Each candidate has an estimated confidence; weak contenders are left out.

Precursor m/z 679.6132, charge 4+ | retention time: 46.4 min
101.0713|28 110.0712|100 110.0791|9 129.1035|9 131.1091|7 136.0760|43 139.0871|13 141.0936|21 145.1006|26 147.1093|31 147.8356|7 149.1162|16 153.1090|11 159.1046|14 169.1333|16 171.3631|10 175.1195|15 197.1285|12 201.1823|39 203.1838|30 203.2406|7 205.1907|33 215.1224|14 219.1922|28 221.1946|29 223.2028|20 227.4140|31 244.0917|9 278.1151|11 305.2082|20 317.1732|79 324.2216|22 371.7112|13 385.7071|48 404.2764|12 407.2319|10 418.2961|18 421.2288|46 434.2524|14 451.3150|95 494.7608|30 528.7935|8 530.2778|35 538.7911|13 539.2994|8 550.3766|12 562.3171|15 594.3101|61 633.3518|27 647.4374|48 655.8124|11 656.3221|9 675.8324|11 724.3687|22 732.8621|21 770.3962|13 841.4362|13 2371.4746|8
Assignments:
- y1+, 451.3150
- y2+, 550.3766
- y3+, 647.4374
- y3++, 324.2216
- b1+, 434.2524
- b3+, 562.3171
- b4+, 633.3518
- b5+, 770.3962
- b5++, 385.7071
- b6+, 841.4362
- b6++, 421.2288
- b7++, 494.7608
- b8++, 530.2778
- b9++, 594.3101
- b10++, 675.8324
- b11++, 732.8621
- internal-PV-CO, 169.1333
- internal-PV, 197.1285
- internal-DQ, 244.0917
- imm(Q), 101.0713
- imm(H), 110.0712
- imm(Y), 136.0760
Peptide: [iTRAQ8plex]-EGAAHAFAQYNLDQFTPVK[iTRAQ8plex]
Estimated probability: 0.99
PTMs: an iTRAQ 8-plex tag on the N-terminus and an iTRAQ 8-plex tag on K19
Molecular formula: C110[13C]14H187N31[15N]2O35
Theoretical neutral mass: 2714.4278 Da
Precursor mass error: -1.5 ppm
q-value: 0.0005
Residues whose order the peaks leave open: G2-A3, L12-T16

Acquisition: Species sampled: Capra hircus. Recorded for this sample: strain: Anhui white goat; material: ovary; itraq mix: prepubertal and pubertal ovaries. Protein cleavage by trypsin. Note that the instrument was Q Exactive HF.